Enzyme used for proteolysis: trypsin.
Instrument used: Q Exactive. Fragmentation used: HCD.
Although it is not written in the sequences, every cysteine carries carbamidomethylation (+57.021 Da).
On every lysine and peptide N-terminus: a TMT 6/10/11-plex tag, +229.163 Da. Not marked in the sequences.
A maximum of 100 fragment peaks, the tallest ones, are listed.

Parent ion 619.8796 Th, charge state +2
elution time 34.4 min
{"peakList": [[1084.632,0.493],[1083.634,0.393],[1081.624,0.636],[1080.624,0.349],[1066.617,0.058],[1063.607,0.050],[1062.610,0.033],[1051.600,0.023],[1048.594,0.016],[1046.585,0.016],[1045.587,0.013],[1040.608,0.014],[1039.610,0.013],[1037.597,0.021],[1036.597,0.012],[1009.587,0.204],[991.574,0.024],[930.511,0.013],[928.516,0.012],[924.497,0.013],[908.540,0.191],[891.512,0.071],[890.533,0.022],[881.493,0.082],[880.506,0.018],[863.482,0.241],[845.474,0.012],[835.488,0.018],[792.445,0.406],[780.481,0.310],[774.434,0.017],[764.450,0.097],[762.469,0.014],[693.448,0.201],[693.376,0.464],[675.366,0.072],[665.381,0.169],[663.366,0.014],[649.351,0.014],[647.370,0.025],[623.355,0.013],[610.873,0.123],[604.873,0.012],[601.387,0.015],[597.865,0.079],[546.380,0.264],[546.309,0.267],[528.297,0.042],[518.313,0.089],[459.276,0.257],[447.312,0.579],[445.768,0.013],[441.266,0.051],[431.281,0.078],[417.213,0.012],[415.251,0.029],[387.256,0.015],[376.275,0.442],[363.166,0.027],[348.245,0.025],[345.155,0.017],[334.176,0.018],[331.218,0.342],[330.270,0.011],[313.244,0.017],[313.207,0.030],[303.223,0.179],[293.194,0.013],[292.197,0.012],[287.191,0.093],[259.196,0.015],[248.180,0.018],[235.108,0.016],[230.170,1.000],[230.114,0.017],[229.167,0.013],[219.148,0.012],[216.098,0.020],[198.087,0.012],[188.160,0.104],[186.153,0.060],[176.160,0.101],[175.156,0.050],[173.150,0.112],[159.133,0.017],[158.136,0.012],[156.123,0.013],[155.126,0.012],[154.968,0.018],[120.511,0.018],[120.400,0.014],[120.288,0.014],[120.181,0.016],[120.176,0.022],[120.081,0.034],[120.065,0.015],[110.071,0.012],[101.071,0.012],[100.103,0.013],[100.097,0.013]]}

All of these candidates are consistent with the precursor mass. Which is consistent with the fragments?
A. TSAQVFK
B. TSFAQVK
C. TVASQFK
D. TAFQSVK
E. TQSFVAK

Candidate E. Matched fragment ions of the b and y series: 4 for A, 4 for B, 4 for C, 4 for D and 12 for E.

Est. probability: 0.99
Fragment assignments:
376.275 y1+
447.312 y2+
546.380 y3+
693.448 y4+
780.481 y5+
908.540 y6+
331.218 b1+
459.276 b2+
546.309 b3+
693.376 b4+
792.445 b5+
863.482 b6+
762.469 y5-H2O+
890.533 y6-H2O+
891.512 y6-NH3+
445.768 y6-H2O++
441.266 b2-H2O+
528.297 b3-H2O+
675.366 b4-H2O+
774.434 b5-H2O+
845.474 b6-H2O+
303.223 a1+
431.281 a2+
518.313 a3+
665.381 a4+
764.450 a5+
835.488 a6+
610.873 precursor-H2O++
198.087 int. QS-H2O
216.098 int. QS
235.108 int. SF
334.176 int. SFV
345.155 int. QSF-H2O
363.166 int. QSF
101.071 Imm-Q
120.081 Imm-F
230.170 whole tag